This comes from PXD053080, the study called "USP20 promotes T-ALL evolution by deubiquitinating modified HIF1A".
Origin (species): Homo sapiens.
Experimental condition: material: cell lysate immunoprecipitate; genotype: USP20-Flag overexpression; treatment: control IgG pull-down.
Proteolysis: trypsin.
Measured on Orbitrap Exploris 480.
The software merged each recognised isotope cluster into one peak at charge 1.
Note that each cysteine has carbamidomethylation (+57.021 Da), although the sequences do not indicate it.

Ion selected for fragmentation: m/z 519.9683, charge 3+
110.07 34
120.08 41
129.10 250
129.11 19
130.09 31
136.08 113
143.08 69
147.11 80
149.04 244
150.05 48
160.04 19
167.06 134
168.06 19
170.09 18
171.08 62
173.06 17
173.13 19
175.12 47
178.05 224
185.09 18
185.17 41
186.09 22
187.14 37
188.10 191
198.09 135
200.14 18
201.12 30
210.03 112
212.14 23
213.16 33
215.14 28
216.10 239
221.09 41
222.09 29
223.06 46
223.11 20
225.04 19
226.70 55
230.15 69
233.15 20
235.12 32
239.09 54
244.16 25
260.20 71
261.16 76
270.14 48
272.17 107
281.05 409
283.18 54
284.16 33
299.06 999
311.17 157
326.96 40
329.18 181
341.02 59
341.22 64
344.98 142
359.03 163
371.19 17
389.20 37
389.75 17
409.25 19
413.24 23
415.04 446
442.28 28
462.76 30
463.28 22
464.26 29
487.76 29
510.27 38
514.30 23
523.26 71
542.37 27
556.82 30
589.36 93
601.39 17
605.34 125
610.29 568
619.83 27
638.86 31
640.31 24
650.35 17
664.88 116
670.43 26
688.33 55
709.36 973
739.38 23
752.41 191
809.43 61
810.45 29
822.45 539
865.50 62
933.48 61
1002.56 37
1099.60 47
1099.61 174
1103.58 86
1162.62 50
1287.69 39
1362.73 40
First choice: TKTKPHLFYIPGR
Match probability: 90%
PTMs: none
Chemical formula: C74H116N20O17
Precursor mass error: +0.2 ppm
Share of listed intensity explained: 12%
Bond coverage: 8 of 12
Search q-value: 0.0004
Neutral mass: 1556.883 Da
Order not shown by the fragments: T1-K2, T3-K4, I10-G12
Matched peaks: imm H = 110.07 | imm F = 120.08 | imm R = 129.11 | imm Y = 136.08 | y1 = 175.12 | b2-H2O = 212.14 | b2 = 230.15 | y4 = 442.28 | p-NH3+++ = 514.30 | y5 = 605.34 | y11++ = 664.88 | y6 = 752.41 | y7 = 865.50 | y8 = 1002.56 | b9-NH3 = 1099.60 | y9 = 1099.61